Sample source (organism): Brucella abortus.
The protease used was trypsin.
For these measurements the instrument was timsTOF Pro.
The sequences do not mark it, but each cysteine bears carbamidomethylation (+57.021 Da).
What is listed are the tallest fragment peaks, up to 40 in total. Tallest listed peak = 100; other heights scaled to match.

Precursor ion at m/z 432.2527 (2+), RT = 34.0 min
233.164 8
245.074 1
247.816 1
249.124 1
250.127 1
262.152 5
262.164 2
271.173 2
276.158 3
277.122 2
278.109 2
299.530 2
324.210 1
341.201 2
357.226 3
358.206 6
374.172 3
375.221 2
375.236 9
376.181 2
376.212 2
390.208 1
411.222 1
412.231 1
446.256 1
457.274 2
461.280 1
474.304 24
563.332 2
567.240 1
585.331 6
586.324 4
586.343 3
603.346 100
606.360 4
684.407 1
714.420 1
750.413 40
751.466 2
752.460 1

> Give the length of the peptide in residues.
Length: 7 residues.

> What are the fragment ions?
y2: 262.15
y3: 375.24
y4: 474.30
y5: 603.35
y6: 750.41
b3: 390.21
y3-H2O: 357.23
y3-NH3: 358.21
y4-NH3: 457.27
y5-H2O: 585.33
y5-NH3: 586.32
a2: 233.16

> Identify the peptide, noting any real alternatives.
LFEVLSR
Probability: 0.99
Runners-up: none

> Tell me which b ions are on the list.
b3.